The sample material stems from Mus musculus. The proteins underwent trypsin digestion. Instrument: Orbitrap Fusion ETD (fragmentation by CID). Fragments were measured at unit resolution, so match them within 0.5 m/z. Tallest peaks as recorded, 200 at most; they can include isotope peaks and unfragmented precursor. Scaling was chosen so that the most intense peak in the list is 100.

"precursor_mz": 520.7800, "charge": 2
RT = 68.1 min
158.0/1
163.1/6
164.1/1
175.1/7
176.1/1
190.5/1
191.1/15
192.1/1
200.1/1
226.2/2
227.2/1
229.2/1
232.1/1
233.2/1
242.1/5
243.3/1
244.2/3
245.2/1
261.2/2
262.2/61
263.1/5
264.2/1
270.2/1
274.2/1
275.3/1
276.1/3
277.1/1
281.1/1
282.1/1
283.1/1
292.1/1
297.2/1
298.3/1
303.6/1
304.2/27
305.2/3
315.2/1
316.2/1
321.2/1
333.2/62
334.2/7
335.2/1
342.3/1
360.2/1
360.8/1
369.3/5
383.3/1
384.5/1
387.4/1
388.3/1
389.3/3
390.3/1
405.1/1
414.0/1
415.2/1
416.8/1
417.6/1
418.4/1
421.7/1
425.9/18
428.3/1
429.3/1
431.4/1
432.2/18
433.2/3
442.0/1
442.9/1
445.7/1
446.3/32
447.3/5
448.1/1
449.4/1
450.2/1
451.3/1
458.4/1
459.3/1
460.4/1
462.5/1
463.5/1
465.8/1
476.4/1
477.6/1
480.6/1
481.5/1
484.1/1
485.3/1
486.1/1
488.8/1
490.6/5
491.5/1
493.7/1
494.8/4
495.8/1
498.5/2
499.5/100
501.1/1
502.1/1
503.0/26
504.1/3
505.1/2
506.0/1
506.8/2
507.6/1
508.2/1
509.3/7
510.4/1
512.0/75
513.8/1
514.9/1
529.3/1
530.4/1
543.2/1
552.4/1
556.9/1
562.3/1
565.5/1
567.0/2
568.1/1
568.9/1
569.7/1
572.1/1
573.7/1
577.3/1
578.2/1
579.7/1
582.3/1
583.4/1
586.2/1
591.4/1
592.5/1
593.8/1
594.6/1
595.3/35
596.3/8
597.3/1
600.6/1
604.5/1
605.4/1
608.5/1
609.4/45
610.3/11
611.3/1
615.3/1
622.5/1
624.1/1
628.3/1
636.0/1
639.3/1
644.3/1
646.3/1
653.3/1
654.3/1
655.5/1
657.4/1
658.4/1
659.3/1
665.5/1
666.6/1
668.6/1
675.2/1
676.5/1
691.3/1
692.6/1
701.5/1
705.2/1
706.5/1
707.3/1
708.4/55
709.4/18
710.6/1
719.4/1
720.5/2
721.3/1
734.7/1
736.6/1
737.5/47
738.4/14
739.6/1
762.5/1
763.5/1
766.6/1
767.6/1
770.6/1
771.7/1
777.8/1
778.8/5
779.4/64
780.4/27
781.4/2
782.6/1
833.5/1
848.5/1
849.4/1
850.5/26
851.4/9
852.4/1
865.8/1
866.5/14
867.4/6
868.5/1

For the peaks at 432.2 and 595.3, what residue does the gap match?
A difference of 163.1 is observed; it matches tyrosine (Y), residue mass 163.1.

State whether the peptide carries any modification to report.
Yes, the peptide is modified: carbamylation on the N-terminus.

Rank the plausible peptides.
(carb)-FIQYLASR
Match probability: 0.90

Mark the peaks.
  163.1 a1
  175.1 y1
  191.1 b1
  244.2 y2-H2O
  262.2 y2
  276.1 a2
  304.2 b2
  333.2 y3
  369.3 y6²⁺
  425.9 y7²⁺
  432.2 b3
  433.2 b3 isotope
  446.3 y4
  447.3 y4 isotope
  512.0 precursor-H2O²⁺
  595.3 b4
  596.3 b4 isotope
  609.4 y5
  610.3 y5 isotope
  708.4 b5
  709.4 b5 isotope
  737.5 y6
  738.4 y6 isotope
  779.4 b6
  780.4 b6 isotope
  850.5 y7
  851.4 y7 isotope
  866.5 b7
  867.4 b7 isotope

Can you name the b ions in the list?
b1, b2, b3, b4, b5, b6 and b7.

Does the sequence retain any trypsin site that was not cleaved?
No.

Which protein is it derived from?
Clathrin coat assembly protein AP180 (Snap91, Q61548), residues 93 to 100 (shared; other genes: 1).